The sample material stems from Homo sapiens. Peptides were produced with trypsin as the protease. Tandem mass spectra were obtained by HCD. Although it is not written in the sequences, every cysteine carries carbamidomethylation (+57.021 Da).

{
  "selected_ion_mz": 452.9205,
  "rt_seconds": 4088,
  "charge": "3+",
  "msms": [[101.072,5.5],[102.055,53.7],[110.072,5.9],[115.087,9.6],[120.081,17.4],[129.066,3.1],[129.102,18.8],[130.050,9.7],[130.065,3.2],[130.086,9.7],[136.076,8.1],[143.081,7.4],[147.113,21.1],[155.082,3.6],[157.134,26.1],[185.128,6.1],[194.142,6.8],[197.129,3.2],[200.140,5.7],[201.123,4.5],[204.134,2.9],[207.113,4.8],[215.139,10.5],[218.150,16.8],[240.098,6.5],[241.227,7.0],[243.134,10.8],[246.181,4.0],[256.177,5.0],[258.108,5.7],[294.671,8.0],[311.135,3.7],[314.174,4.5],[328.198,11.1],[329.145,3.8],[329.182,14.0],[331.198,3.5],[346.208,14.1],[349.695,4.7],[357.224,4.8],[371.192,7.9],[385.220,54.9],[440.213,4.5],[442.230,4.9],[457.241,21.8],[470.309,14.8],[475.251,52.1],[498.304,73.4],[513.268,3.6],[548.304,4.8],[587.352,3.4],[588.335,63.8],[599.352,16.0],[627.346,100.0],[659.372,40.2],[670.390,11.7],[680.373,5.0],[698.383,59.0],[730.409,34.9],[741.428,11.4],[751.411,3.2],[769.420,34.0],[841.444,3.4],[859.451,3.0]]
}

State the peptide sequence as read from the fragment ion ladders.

The precursor, m/z 452.9205 with charge state 3+, has neutral mass 1355.740 Da.

y-ion ladder, read starting at the C-terminus, from H2O plus a proton (19.018):
y1 147.113: +128.095 = K
y2 218.150: +71.037 = A
y3 346.208: +128.058 = Q
y4 475.251: +129.043 = a mass that would fit E
y5 588.335: +113.084 = L/I
y6 659.372: +71.037 = A
y7 730.409: +71.037 = A
y8 859.451: +129.042 = E
Delta (MH+ - last y): 497.30 = an unresolved gap

b series, N-terminal residue first, counted from a proton (1.007):
b2 256.177: +255.170 = a gap that may be R + V (this step gives no order)
b3 385.220: +129.043 = E
b4 498.304: +113.084 = L/I
b5 627.346: +129.042 = E
b6 698.383: +71.037 = A
b7 769.420: +71.037 = A

So far the sequence reads (255.170 Da)ELEAAL(129.043 Da)QAK, with masses in place of the unread parts. Mass does not tell L from I, so L stands for either.

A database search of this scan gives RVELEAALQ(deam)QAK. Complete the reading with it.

The gap of 255.170 is RV, calculated 255.170.
The gap of 129.043 is Q(deam), calculated 129.043.
Total: 1355.741 Da calculated, 1355.740 Da from the precursor.

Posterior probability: 99%
Marked peaks: 147.113 = y_1 | 218.150 = y_2 | 346.208 = y_3 | 475.251 = y_4 | 588.335 = y_5 | 294.671 = y_5++ | 659.372 = y_6 | 730.409 = y_7 | 859.451 = y_8 | 256.177 = b_2 | 385.220 = b_3 | 498.304 = b_4 | 627.346 = b_5 | 314.174 = b_5++ | 698.383 = b_6 | 349.695 = b_6++ | 769.420 = b_7 | 129.102 = y_1-H2O | 130.086 = y_1-NH3 | 200.140 = y_2-H2O | 201.123 = y_2-NH3 | 328.198 = y_3-H2O | 329.182 = y_3-NH3 | 457.241 = y_4-H2O | 841.444 = y_8-H2O | 120.081 = b_2-NH3++ | 680.373 = b_6-H2O | 751.411 = b_7-H2O | 357.224 = a_3 | 470.309 = a_4 | 599.352 = a_5 | 670.390 = a_6 | 741.428 = a_7 | 115.087 = internal-AA-CO | 143.081 = internal-AA | 157.134 = internal-AL-CO | 185.128 = internal-AL | 215.139 = internal-EL-CO | 243.134 = internal-EL | 258.108 = internal-Q(deam)Q | 329.145 = internal-Q(deam)QA | 371.192 = internal-LQ(deam)Q | 442.230 = internal-ALQ(deam)Q | 101.072 = immonium Q | 102.055 = immonium E